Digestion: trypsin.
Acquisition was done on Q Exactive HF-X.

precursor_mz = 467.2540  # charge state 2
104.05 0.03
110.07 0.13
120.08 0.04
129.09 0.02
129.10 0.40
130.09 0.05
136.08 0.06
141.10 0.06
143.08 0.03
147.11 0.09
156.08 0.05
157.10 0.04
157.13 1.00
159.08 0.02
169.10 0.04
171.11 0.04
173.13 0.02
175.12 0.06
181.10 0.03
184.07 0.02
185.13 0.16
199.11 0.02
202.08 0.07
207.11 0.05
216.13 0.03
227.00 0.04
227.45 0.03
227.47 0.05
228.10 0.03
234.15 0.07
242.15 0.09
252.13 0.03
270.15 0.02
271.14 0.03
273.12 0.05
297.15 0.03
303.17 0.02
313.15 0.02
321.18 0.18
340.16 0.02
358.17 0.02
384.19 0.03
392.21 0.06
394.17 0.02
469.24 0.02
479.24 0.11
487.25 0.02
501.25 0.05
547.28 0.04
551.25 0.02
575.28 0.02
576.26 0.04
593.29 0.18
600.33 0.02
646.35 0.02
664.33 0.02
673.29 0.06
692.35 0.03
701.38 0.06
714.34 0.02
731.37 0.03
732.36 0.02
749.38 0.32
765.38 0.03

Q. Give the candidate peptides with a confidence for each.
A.
#1 AIGVNSASSK (very high)

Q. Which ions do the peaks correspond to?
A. 147.11 = y1, 234.15 = y2, 321.18 = y3, 392.21 = y4, 479.24 = y5, 593.29 = y6, 692.35 = y7, 749.38 = y8, 185.13 = b2, 242.15 = b3, 129.10 = y1-H2O, 130.09 = y1-NH3, 216.13 = y2-H2O, 303.17 = y3-H2O, 575.28 = y6-H2O, 576.26 = y6-NH3, 731.37 = y8-H2O, 732.36 = y8-NH3, 157.13 = a2, 157.10 = int GV, 159.08 = int SA, 171.11 = int IG, 184.07 = int NS-H2O, 202.08 = int NS, 271.14 = int GVN, 273.12 = int NSA, 358.17 = int GVNS

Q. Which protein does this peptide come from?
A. Protein enabled homolog (ENAH, Q8N8S7), residues 418 to 427.

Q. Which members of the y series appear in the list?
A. y1, y2, y3, y4, y5, y6, y7 and y8.

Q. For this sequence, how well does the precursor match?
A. The error is +0.8 ppm relative to the theoretical m/z of 467.2536.